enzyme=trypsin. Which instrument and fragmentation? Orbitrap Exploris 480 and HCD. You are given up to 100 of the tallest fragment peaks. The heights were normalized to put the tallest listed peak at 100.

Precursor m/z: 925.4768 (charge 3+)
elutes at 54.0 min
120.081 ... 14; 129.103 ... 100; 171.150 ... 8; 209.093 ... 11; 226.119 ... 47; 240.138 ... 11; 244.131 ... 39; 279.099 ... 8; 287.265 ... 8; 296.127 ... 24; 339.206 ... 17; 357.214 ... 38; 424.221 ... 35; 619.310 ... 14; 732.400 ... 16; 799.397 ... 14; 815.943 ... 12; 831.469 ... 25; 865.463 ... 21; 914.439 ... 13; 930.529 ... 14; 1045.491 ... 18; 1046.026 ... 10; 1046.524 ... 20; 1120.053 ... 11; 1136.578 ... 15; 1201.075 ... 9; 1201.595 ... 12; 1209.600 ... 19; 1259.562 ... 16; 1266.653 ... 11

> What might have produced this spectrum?
DKIFDLVVEKQSIDVMDDFLKNY (secure, 99%)

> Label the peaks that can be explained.
y2 +NY 296.127, y3 +K 424.221, y6 +DFL 799.397, y7 +D 914.439, y8 +M 1045.491, y10 +DV 1259.562, y20^2 1209.600, b2 +DK 244.131, b3 +I 357.214, b5 +FD 619.310, b6 +L 732.400, b7 +V 831.469, b8 +V 930.529, b14^2 815.943, b15^2 +V 865.463, b18^2 +MDD 1046.026, y2-NH3 279.099, y20-NH3^2 1201.075, b2-H2O 226.119, b3-H2O 339.206, imm(F) 120.081, b18^2 13C 1046.524

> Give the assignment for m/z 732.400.
That's b6 at m/z 732.400, in other words the first 6 residues (DKIFDL), charge 1+.

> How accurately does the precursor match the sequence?
Theoretical m/z 925.4701; mass error +7.3 ppm.